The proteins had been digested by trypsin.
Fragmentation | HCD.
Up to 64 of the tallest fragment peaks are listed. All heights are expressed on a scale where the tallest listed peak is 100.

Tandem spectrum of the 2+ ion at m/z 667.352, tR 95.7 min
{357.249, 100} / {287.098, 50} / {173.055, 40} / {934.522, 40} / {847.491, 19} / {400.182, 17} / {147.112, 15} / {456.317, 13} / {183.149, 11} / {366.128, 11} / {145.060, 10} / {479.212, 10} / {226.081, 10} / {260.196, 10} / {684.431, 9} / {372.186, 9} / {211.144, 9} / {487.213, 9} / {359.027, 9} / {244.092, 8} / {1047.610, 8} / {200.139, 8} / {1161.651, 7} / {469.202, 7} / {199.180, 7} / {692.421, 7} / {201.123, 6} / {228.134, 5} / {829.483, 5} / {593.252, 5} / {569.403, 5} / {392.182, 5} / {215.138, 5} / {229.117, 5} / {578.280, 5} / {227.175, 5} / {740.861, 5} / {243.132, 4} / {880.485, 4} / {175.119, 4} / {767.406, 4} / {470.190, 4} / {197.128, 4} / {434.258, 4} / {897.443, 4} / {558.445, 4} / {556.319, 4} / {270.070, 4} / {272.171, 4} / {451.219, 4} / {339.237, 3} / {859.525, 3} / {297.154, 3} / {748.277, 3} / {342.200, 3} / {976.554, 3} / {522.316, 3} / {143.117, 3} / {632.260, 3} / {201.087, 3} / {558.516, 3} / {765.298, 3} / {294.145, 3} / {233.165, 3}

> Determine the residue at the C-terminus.
K = lysine.

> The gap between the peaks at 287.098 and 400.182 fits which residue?
Difference 113.084, in line with leucine or isoleucine (L/I) (residue mass 113.084).

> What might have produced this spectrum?
(carb)-ENLSYDLVPLK, 0.99

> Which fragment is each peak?
y3 357.249, b2 287.098, b1 173.055, y8 934.522, y7 847.491, b3 400.182, y1 147.112, y4 456.317, internal-PL-CO 183.149, internal-SYD 366.128, a1 145.060, internal-LSYD 479.212, y2 260.196, y6 684.431, a3 372.186, internal-PL 211.144, b4 487.213, y9 1047.610, internal-NL-CO 200.139, y10 1161.651, b4-H2O 469.202, internal-LS 201.123, internal-NL 228.134, y7-H2O 829.483, y5 569.403, internal-YDL 392.182, internal-DL 229.117, b4-NH3 470.190, internal-VP 197.128, b2-NH3 270.070, y3-H2O 339.237, b6-NH3 748.277, b5-H2O 632.260, b6 765.298

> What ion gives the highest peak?
m/z 357.249 is due to y3, that is, the last 3 residues (PLK), charge 1+.

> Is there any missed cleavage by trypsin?
None present.

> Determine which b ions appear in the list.
b1, b2, b3, b4 and b6.